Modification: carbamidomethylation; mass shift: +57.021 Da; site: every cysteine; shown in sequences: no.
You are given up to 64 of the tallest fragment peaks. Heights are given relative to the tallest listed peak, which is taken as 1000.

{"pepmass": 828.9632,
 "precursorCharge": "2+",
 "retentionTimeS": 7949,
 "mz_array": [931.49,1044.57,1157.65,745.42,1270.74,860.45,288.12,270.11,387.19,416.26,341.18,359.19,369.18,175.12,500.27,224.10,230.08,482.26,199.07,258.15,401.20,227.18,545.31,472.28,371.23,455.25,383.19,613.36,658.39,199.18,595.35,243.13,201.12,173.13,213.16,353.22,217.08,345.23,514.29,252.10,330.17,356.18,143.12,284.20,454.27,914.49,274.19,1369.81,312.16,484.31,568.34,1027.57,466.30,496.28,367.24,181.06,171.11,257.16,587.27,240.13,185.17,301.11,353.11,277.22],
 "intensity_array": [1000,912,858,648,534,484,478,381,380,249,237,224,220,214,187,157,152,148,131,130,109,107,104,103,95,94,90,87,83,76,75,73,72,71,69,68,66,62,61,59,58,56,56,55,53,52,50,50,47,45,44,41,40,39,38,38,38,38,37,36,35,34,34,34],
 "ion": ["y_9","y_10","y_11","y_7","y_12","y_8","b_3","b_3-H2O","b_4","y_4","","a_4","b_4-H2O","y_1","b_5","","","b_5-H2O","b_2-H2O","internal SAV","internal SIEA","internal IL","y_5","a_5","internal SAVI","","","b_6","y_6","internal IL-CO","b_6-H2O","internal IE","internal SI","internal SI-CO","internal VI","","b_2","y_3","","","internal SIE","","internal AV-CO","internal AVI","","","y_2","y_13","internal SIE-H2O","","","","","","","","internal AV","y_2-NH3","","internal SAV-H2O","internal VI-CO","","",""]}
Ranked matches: {"ESAVILLADSIEAAVR": "secure, 99%"}
Modifications: none
Precursor mass error: +1.5 ppm
Intensity explained: 86%
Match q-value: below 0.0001
Protein match: 7TM-HD extracellular (HMPREF0397_0582, D5RBJ7)
Position in protein: 620-635
Neutral mass: 1655.912 Da

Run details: This one is from Fusobacterium nucleatum subsp. nucleatum ATCC 23726. Conditions of this sample: strain: ATCC 23726; material: cells; genome: NZ_CP028109.1. The enzyme used for digestion was trypsin. Acquired on Orbitrap Fusion with HCD.